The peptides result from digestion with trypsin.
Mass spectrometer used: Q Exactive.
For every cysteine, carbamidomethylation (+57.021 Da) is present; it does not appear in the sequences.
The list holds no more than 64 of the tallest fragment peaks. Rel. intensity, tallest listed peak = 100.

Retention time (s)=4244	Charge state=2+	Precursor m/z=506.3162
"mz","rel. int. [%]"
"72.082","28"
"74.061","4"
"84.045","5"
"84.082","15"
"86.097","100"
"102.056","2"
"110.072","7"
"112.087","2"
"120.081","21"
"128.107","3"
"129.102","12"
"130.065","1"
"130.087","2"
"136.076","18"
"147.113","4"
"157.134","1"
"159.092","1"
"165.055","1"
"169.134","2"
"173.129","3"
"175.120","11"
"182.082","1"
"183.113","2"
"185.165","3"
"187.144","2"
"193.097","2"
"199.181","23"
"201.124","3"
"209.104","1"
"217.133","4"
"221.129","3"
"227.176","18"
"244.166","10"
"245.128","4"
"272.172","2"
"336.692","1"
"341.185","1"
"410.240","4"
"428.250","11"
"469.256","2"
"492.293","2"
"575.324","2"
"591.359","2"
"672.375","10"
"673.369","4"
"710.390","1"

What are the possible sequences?
LLIPFPSPK
Probability: 0.99

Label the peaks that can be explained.
84.082  immonium K-17
86.097  immonium L/I
120.081  immonium F
129.102  y1-18
130.087  y1-17
147.113  y1
199.181  a2
217.133  internal PF-28
227.176  b2
244.166  y2
245.128  internal PF
336.692  y6^2
410.240  y4-18
428.250  y4
575.324  y5
672.375  y6

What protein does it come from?
Squalene epoxidase 1 (SQE1, Q9SM02), residues 473 to 481; it is shared, with other genes numbering 3.

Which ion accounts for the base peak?
Assignment for m/z 86.097: immonium L/I, i.e. the immonium ion of leucine or isoleucine.

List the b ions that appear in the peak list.
b2.

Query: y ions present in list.
y1, y2, y4, y5 and y6.